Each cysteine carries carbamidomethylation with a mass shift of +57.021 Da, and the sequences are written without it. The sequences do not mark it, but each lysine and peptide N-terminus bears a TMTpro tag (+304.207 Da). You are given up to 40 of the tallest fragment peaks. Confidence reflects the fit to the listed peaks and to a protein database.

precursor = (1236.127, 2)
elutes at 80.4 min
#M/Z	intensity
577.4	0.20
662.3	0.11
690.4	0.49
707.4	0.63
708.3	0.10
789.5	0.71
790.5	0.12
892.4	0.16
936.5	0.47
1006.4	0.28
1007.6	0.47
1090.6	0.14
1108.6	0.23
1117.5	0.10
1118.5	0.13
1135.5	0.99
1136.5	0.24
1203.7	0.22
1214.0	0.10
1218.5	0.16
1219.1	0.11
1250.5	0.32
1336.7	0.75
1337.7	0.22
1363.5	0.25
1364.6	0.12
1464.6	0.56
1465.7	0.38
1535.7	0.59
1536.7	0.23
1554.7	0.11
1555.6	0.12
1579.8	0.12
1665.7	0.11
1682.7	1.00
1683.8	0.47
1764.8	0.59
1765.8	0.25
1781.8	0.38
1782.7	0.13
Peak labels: 707.4 [y6] | 892.4 [y8] | 1006.4 [y9] | 1135.5 [y10] | 1250.5 [y11] | 1363.5 [y12] | 1464.6 [y13] | 1535.7 [y14] | 1682.7 [y15] | 1781.8 [y16] | 577.4 [b3] | 690.4 [b4] | 789.5 [b5] | 936.5 [b6] | 1007.6 [b7] | 1108.6 [b8] | 1336.7 [b10] | 1579.8 [b12] | 1764.8 [b14] | 1117.5 [y10-H2O] | 1118.5 [y10-NH3] | 1665.7 [y15-NH3] | 1090.6 [b8-H2O] | 1203.7 [b9-H2O] | 662.3 [a4] | 708.3 [y6 13C] | 790.5 [b5 13C] | 1136.5 [y10 13C] | 1337.7 [b10 13C] | 1364.6 [y12 13C] | 1536.7 [y14 13C] | 1683.8 [y15 13C] | 1765.8 [b14 13C] | 1782.7 [y16 13C]
Hits:
1. ASNLVFATLDENGQPSQGYR - 99%
PTMs: only the fixed ones | Molecular formula: C101[13C]7H168N28[15N]2O36 | Bond coverage: 11 of 19 | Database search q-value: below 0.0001 | Protein: Glutamate-1-semialdehyde aminotransferase (KY5_0147c, A0A291Q0Z0) | Protein's organism: Streptomyces formicae | Measured neutral mass: 2470.239 Da

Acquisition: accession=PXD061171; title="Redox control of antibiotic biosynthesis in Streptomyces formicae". Organism(s): Streptomyces formicae. Sample details: material: whole-cell biomass; medium: SFM agar; time: 5 days growth. Digest: trypsin. Instrument and fragmentation method: Orbitrap Eclipse, CID. The fragment scans are low resolution (about ±0.5 m/z).